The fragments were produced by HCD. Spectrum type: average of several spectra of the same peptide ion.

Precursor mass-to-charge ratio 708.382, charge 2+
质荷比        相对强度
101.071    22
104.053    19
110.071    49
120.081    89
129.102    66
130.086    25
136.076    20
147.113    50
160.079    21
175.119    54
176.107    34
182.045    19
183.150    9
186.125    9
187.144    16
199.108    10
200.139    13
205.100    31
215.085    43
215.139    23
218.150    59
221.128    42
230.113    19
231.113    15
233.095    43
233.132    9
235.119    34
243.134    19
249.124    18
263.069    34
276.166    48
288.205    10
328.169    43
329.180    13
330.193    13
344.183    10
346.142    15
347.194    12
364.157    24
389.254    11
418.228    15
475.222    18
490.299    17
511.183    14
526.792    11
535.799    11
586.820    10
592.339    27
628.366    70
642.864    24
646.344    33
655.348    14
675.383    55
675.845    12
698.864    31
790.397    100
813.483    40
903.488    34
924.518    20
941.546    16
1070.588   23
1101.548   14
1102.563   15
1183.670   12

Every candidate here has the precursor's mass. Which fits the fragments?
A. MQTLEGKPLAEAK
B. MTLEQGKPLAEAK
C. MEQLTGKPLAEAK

B = MTLEQGKPLAEAK. b and y ion matches: 7 for A, 14 for B and 7 for C.

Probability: 99%
What each peak is: 101.071 [Q immonium]; 104.053 [M immonium]; 129.102 [y1-H2O]; 130.086 [y1-NH3]; 147.113 [y1]; 200.139 [y2-H2O]; 205.100 [a2]; 215.085 [b2-H2O]; 218.150 [y2]; 233.095 [b2]; 328.169 [b3-H2O]; 329.180 [y3-H2O]; 344.183 [TLE internal]; 347.194 [y3]; 418.228 [y4]; 475.222 [b4]; 535.799 [y10^2]; 592.339 [y11^2]; 628.366 [y6]; 642.864 [y12^2]; 813.483 [y8]; 924.518 [y9-NH3]; 941.546 [y9]; 1070.588 [y10]; 1183.670 [y11]